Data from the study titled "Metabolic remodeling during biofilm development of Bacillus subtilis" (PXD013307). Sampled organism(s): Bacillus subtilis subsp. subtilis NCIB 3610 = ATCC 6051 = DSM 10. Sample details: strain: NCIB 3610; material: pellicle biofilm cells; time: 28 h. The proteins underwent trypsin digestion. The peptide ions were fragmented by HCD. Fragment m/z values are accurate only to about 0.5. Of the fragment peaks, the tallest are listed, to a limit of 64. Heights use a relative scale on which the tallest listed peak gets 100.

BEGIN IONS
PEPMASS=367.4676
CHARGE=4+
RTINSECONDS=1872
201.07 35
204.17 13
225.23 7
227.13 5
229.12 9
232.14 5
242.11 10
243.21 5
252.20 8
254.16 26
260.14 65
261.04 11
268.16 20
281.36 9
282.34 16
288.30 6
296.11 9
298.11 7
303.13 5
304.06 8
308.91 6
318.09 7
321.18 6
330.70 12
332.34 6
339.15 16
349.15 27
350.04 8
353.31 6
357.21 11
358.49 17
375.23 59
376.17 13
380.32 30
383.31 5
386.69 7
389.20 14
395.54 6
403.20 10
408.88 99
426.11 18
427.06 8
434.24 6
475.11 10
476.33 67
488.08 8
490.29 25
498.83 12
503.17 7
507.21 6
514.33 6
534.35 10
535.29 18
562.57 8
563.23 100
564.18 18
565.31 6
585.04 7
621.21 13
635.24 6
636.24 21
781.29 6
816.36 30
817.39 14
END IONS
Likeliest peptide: GIVRHPVGYIDLK
Match confidence: near certain, 99%
Modifications: none; Formula: C68H111N19O17; Calculated monoisotopic mass: 1465.8405 Da; Mass error: +0.5 ppm; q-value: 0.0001; Protein match: Dipeptide-binding protein DppE (dppE, P26906); Taxon: Bacillus subtilis; Observed mass: 1465.841 Da
Identified fragments:
563.23,b5
408.88,b8++
260.14,y2
375.23,y3
380.32,b7++
816.36,b8
490.29,b9++
426.11,b4
535.29,a5
564.18,b5 iso1
282.34,b5++
817.39,b8 iso1
376.17,y3 iso1
330.70,b6++
242.11,a3 or y2-H2O